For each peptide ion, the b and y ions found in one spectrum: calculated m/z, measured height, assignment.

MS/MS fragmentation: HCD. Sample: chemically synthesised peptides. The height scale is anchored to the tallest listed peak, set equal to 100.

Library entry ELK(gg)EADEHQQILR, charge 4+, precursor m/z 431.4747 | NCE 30
1109.570/2 = y(9)
1038.533/4 = y(8)
923.506/6 = y(7)
794.463/20 = y(6)
740.879/2 = y(11)^2+
657.404/93 = y(5)
619.810/37 = y(10)^2+
555.289/99 = y(9)^2+
531.950/4 = y(12)^3+
529.346/49 = y(4)
519.770/100 = y(8)^2+
494.255/8 = y(11)^3+
485.272/4 = b(3)
465.214/2 = b(7)^2+
462.257/46 = y(7)^2+
401.287/31 = y(3)
397.735/71 = y(6)^2+
288.203/52 = y(2)
243.140/5 = b(3)^2+
175.119/41 = y(1)

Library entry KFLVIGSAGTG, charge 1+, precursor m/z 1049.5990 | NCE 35
974.567/5 = b(10)
873.519/9 = b(9)
816.498/24 = b(8)
745.461/18 = b(7)
661.352/7 = y(8)
658.429/18 = b(6)
601.407/66 = b(5)
562.283/16 = y(7)
488.323/100 = b(4)
449.199/5 = y(6)
389.255/54 = b(3)
276.171/23 = b(2)

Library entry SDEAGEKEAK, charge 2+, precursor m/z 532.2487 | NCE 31
917.385/19 = b(9)
861.431/61 = y(8)
846.348/32 = b(8)
732.389/80 = y(7)
661.352/100 = y(6)
604.330/17 = y(5)
488.733/38 = y(9)^2+
475.287/27 = y(4)
431.219/80 = y(8)^2+
403.146/13 = b(4)
366.698/26 = y(7)^2+
332.109/67 = b(3)
218.150/54 = y(2)
203.066/73 = b(2)
147.113/32 = y(1)

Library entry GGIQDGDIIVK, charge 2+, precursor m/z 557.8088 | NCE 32
887.483/57 = y(8)
759.425/100 = y(7)
756.352/3 = b(8)
644.398/47 = y(6)
643.268/2 = b(7)
587.376/5 = y(5)
500.787/6 = y(9)^2+
472.349/23 = y(4)
471.220/4 = b(5)
444.245/15 = y(8)^2+
359.265/28 = y(3)
356.193/6 = b(4)
246.181/38 = y(2)
228.134/32 = b(3)
147.113/32 = y(1)
115.050/2 = b(2)

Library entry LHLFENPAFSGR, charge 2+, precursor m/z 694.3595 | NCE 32
1137.569/56 = y(10)
1024.485/48 = y(9)
877.416/17 = y(8)
754.388/2 = b(6)
748.374/16 = y(7)
640.345/3 = b(5)
637.817/18 = y(11)^2+
634.331/19 = y(6)
537.278/1 = y(5)
511.303/2 = b(4)
466.241/3 = y(4)
364.234/39 = b(3)
319.172/3 = y(3)
251.150/100 = b(2)
232.140/2 = y(2)
175.119/2 = y(1)